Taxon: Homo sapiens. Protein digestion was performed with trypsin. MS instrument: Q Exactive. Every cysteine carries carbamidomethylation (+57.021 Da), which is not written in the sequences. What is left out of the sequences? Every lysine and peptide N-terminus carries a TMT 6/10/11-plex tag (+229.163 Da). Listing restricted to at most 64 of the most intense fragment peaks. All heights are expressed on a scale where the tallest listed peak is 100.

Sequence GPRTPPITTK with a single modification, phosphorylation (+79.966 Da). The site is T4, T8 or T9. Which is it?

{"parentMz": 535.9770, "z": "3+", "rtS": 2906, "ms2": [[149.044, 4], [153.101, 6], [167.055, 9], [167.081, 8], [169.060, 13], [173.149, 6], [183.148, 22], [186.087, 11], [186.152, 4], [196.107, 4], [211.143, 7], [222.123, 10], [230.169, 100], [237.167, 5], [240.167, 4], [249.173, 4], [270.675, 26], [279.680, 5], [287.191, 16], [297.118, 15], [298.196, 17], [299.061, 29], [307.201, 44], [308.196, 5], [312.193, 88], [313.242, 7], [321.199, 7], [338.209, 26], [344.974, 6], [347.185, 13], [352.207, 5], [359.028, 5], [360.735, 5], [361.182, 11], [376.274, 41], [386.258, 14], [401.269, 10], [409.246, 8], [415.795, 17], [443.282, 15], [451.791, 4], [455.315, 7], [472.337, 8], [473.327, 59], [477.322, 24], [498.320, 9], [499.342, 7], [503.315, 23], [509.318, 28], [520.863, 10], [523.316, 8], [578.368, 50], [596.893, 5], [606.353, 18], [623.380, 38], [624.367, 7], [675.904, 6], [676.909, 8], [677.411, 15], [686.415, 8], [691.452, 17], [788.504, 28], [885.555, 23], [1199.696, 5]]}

T4 accounts for y3 at 578.368, y5 at 788.504 and y6 at 885.555, which T8 cannot do. Supporting ion data: y2 at 477.322, y3 at 578.368 and y5 at 788.504. Fit: T4, not T9. The modification is placed on T4, which gives GPRT[Phospho]PPITTK.

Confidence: 0.99
Peak annotations: cleaved tag (230.169), b4-98^2 (312.193), y3 (578.368), y1 (376.274), b4-98 (623.380), y5 (788.504), b3^2 (270.675), y2 (477.322), y6 (885.555), p-98^3 (503.315), y4 (691.452), b1 (287.191), y6^2 (443.282), b4^2 (361.182), b3-17 (523.316), b6-98^2 (409.246), PPI internal (308.196)